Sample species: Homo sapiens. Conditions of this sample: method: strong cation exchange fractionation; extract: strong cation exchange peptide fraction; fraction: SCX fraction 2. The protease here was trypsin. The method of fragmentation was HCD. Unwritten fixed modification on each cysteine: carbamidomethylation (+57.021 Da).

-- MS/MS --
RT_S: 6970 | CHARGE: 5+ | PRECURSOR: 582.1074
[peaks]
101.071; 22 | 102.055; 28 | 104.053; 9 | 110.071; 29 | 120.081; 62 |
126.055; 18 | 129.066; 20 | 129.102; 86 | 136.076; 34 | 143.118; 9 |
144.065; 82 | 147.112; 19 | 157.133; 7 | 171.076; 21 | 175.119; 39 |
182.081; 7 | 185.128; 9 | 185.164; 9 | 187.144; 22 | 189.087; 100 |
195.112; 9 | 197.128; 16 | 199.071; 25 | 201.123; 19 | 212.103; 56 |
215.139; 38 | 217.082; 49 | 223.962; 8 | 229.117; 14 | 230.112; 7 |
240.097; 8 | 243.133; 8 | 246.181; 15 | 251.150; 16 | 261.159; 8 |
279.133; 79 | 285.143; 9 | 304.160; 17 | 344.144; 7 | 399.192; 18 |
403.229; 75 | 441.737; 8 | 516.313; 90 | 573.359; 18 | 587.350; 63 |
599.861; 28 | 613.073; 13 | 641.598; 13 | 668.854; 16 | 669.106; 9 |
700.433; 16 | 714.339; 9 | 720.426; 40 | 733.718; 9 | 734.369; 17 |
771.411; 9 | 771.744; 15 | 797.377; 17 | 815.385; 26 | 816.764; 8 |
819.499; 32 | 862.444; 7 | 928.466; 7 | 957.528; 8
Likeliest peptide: DTQLHLDDALRGQEDLKEQLAIVER selected as M+1, 0.85 or none of these, 0.15
Mods: none | Organism: Homo sapiens | Neutral mass: 2905.501 Da (M+1 peak) | Order not fixed by the main ion series: D1-T2, Q3-L4, H5-D15, L16-K17, E18-Q19
Ion assignments: 189.087 (a2) | 516.313 (y4) | 403.229 (y3) | 587.350 (y5) | 217.082 (b2) | 175.119 (y1) | 110.071 (imm. H) | 102.055 (imm. E) | 599.861 (y10^2+) | 199.071 (b2-18) | 101.071 (imm. Q) | 304.160 (y2) | 700.433 (y6) | 957.528 (y8) | 816.764 (y21^3+) | 344.144 (int LDD)